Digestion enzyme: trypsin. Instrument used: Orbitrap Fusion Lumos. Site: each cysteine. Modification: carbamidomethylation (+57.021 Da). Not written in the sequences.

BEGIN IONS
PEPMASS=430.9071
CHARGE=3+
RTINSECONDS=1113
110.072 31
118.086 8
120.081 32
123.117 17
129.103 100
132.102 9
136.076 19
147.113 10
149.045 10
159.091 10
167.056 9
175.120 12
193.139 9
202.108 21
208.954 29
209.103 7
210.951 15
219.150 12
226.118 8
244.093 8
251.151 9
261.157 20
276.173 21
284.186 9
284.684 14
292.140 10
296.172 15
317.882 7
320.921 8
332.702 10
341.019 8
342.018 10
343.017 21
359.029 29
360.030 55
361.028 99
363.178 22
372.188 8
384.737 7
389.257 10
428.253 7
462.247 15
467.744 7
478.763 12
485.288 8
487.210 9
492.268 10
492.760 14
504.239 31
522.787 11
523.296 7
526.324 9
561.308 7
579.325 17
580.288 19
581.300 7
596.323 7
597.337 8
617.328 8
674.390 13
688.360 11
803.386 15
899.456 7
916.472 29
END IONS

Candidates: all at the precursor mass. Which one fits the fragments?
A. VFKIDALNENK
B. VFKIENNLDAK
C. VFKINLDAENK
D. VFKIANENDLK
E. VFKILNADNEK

A. Ion matches (b and y): 10 for A, 5 for B, 6 for C, 5 for D and 5 for E.

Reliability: near certain
Labelled peaks: y1 (147.11); y2 (261.16); y4 (504.24); y5 (617.33); y6 (688.36); y7 (803.39); y8 (916.47); y9++ (522.79); y10++ (596.32); b6 (674.39); y1-H2O (129.10); y3-H2O (372.19); y4-NH3 (487.21); y8-NH3 (899.46); a2 (219.15); internal FKI (389.26); internal KIDA (428.25); immonium F (120.08)